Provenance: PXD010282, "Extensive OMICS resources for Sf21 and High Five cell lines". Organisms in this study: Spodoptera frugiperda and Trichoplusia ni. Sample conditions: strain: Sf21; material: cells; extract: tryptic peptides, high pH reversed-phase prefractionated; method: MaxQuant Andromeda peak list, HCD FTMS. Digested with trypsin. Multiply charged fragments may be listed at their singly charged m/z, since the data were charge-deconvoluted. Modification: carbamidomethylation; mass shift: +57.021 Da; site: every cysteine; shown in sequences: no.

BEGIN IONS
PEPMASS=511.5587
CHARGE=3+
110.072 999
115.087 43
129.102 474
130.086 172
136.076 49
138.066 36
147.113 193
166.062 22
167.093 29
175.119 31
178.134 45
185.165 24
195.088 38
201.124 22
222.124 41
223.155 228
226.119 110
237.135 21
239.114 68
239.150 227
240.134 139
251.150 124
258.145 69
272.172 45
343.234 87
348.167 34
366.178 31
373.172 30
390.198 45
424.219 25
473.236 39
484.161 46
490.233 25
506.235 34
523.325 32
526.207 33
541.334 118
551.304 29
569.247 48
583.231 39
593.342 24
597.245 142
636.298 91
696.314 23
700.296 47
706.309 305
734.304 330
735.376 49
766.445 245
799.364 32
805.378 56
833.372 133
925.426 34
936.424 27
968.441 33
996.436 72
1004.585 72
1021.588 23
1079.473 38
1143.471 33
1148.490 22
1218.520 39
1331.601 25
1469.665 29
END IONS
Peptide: HIDCAHVYM(ox)NEK
P(correct): 99%
Not ruled out: -
Modifications: oxidation on M9 | Elemental formula: C64H97N19O21S2 | Precursor mass error: -0.3 ppm | Explained intensity: 69% | Bonds covered: 9 of 11 | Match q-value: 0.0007 | Measured neutral mass: 1531.654 Da | Stretches of unproven order: H1-I2, N10-E11
Peak identities:
110.072 immonium H
129.102 y1-H2O
130.086 y1-NH3
136.076 immonium Y
147.113 y1
223.155 a2
237.135 int(HV)
251.150 b2
258.145 y2-H2O
348.167 b3-H2O
366.178 b3
373.172 y3-NH3
390.198 y3
473.236 y4-CH4SO
484.161 int(DCAH)
526.207 b4
569.247 a5
597.245 b5
636.298 y5-CH4SO
700.296 y5
706.309 a6
734.304 b6
799.364 y6
805.378 a7
833.372 b7
936.424 y7
968.441 a8
996.436 b8
1079.473 b9-CH4SO
1143.471 b9
1218.520 y10-CH4SO
1331.601 y11-CH4SO